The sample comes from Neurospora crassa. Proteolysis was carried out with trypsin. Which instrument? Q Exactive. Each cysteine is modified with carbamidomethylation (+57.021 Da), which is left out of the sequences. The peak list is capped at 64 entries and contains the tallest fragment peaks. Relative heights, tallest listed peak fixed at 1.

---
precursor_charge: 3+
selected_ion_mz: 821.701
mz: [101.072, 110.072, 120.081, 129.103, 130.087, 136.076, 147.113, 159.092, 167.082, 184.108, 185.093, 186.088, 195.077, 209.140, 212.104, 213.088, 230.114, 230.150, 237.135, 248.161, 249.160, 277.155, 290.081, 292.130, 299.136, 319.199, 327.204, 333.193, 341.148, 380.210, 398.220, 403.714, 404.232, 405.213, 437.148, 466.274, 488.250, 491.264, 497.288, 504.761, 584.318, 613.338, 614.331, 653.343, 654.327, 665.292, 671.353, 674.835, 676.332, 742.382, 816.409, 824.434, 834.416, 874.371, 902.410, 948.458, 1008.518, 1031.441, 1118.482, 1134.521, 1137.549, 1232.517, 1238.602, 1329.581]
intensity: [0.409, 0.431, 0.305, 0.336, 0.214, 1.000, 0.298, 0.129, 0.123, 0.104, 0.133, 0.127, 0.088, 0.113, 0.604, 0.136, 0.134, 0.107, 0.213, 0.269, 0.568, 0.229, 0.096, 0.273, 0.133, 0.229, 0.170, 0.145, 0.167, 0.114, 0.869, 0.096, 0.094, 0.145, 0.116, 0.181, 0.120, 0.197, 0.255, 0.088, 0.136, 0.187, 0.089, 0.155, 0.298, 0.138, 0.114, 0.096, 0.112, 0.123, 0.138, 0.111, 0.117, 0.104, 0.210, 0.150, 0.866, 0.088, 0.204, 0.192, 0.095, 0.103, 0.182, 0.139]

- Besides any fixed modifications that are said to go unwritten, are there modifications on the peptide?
  No reportable modification.

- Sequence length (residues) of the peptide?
  Length: 21 residues.

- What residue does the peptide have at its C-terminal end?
  The residue is lysine (K).

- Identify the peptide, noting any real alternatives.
  FIHVSSYNADPNSECEFFATK
Assignment confidence: firm, 99%
Lower-ranked matches: none

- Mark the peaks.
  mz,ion
110.072,imm. H
120.081,imm. F
129.103,y1-H2O
130.087,y1-NH3
136.076,imm. Y
147.113,y1
184.108,int. PN-CO
185.093,int. DP-CO
186.088,int. NA
209.140,int. HV-CO
212.104,int. PN
213.088,int. DP
230.150,y2-H2O
237.135,int. HV
248.161,y2
290.081,int. EC
299.136,int. PNS
319.199,y3
380.210,b3-H2O
398.220,b3
437.148,int. CEF
466.274,y4
497.288,b4
584.318,b5
613.338,y5
653.343,b6-H2O
665.292,y11 2+
671.353,b6
742.382,y6
816.409,b7-H2O
834.416,b7
902.410,y7
948.458,b8
1031.441,y8
1118.482,y9
1134.521,b10
1232.517,y10
1329.581,y11

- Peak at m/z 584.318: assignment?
  The peak at m/z 584.318 comes from b5, that is, the first 5 residues (FIHVS), charge 1+.

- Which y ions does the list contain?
  y1, y2, y3, y4, y5, y6, y7, y8, y9, y10 and y11.